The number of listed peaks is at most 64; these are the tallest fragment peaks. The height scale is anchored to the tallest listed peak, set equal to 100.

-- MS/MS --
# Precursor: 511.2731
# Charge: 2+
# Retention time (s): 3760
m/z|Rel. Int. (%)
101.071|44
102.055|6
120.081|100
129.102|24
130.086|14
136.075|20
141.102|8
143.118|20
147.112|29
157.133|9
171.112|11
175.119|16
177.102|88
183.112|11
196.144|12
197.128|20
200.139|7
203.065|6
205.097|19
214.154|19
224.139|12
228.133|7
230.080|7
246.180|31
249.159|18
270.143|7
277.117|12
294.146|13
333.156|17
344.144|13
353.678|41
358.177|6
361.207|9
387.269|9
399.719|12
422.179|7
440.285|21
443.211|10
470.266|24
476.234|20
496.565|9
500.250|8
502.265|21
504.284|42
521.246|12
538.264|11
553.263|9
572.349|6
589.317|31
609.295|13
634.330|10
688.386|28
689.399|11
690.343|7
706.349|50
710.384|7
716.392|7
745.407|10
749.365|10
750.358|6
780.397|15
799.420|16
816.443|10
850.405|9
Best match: GFQVIDDVK via the M+1 peak (confidence 0.90); or QLFEPLM[Oxidation]K (confidence 0.05)
The evidence is split between these peptides.
Theoretical neutral mass: 1019.5288 Da
Intensity explained: 45%
Order taken from the database: G1-F2
Marked peaks under the best match: 147.11 -> y1; 246.18 -> y2; 361.21 -> y3; 476.23 -> y4; 589.32 -> y5; 688.39 -> y6; 816.44 -> y7; 205.10 -> b2; 333.16 -> b3; 129.10 -> y1-H2O; 130.09 -> y1-NH3; 799.42 -> y7-NH3; 399.72 -> y7-H2O++; 177.10 -> a2; 344.14 -> int(IDD); 443.21 -> int(VIDD); 101.07 -> immonium Q; 120.08 -> immonium F

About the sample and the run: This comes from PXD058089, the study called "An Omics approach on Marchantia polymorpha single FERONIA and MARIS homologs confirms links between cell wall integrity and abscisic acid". Species: Marchantia polymorpha. Recorded for this sample: run type: fraction series; material: thallus with rhizoids; pooled conditions: Tak-1, Tak-2, Mpfer-1, Mpmri-1; extract: strong cation exchange fractionation; fraction: SCX fraction 6. The enzyme used for digestion was trypsin. The spectra come from Q Exactive Plus, and fragmentation was by HCD.